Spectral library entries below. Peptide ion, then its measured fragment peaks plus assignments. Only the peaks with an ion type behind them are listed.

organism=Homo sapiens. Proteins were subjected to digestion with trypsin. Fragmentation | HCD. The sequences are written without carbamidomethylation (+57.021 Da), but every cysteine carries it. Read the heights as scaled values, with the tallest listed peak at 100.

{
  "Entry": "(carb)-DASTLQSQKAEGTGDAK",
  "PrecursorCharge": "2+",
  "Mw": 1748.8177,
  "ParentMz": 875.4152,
  "masses": [129.102,130.086,147.113,159.040,218.150,230.077,299.099,317.109,333.176,390.198,400.146,418.156,513.230,531.242,548.267,601.789,659.300,666.841,677.310,717.363,730.333,748.347,760.879,796.398,866.903,987.470,1004.501,1073.520,1091.532,1201.576,1202.565,1219.591,1332.675,1433.713,1532.679],
  "heights": [28,12,23,10,60,41,45,16,11,21,100,19,42,12,38,10,14,13,29,11,11,52,16,12,17,11,19,19,87,13,39,53,31,13,11],
  "annotation": ["y1-H2O","y1-NH3","y1","b1","y2","b2","b3-H2O","b3","y3","y4","b4-H2O","b4","b5-H2O","b5","y6","b11++","b6","y13++","y7","y14++","y8-H2O","y8","y15++","y16++","precursor-NH3++","y10-NH3","y10","b10","y11","y12-H2O","b11","y12","y13","y14","b15"]
}
P(correct): 0.99

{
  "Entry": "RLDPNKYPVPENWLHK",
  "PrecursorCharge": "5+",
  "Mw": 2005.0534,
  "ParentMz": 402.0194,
  "masses": [147.113,159.092,199.108,227.104,244.093,251.151,266.161,270.193,284.172,341.146,354.197,368.196,385.221,397.252,435.237,444.242,462.242,482.273,492.766,503.261,527.226,583.335,596.317,697.383,724.413,826.424],
  "heights": [11,13,24,15,6,11,18,9,29,21,12,13,100,12,61,43,35,6,19,6,6,6,24,17,28,16],
  "annotation": ["y1","immonium W","internal-PE-CO","internal-PE","internal-EN","internal-LH","y2-H2O","b2","y2","internal-PEN","b6-NH3++","b3-NH3","b3","y3","b7-H2O++","b7++","y7++","b4","b8++","y8-NH3++","internal-PENW","y4","b5","y5","b6","y6"]
}
P(correct): 0.99

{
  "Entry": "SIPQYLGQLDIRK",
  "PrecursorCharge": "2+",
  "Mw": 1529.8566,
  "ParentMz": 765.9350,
  "masses": [129.102,173.128,198.123,201.122,226.118,303.213,389.180,416.296,502.263,531.326,589.292,608.342,608.838,617.350,644.408,657.361,665.874,702.376,772.461,829.485,942.569,1105.632,1233.687,1330.742],
  "heights": [3,30,9,6,49,4,25,27,11,5,10,4,6,6,5,4,100,7,5,33,21,35,6,17],
  "annotation": ["y1-H2O","a2","internal-PQ-CO","b2","internal-PQ","y2","internal-PQY","y3","internal-IPQY","y4","b5","y10-H2O++","y10-NH3++","y10++","y5","y11-NH3++","y11++","b6","y6","y7","y8","y9","y10","y11"]
}
P(correct): 0.99